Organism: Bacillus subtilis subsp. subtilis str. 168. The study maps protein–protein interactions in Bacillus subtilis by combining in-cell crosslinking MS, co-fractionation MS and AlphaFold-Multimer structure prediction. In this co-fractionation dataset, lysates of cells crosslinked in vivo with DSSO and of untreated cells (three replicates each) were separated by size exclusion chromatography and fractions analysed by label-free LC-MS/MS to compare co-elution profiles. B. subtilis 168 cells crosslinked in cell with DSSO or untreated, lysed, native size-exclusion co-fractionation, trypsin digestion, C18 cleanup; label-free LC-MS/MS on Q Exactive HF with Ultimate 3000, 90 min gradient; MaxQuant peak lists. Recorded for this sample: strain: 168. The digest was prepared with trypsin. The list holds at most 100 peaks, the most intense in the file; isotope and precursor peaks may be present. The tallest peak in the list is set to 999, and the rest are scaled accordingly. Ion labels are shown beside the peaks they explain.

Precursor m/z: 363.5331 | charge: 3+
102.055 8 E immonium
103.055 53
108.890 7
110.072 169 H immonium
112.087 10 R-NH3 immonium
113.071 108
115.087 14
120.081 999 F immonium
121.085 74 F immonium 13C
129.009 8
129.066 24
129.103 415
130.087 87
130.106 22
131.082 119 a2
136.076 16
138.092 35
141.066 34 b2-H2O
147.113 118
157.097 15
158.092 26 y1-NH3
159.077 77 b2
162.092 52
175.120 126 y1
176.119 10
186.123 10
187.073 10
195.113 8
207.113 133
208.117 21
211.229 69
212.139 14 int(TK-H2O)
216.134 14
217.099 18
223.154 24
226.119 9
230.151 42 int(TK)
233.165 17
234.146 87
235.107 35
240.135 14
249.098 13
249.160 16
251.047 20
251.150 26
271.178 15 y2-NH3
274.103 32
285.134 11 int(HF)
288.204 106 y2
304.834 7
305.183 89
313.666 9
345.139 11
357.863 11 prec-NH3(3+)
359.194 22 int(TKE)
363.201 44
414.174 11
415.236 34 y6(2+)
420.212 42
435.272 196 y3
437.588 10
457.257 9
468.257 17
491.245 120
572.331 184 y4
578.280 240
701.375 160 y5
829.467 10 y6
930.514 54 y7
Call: GTTKEHFIR - 0.99
Modifications: none | Formula: C48H77N15O14 | Precursor mass error: +0.0 ppm | Intensity explained: 54% | Backbone bonds with an ion: 7 of 8 | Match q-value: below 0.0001 | Taxon: Bacillus subtilis | Observed mass: 1087.577 Da | Order not fixed by the main ion series: G1-T2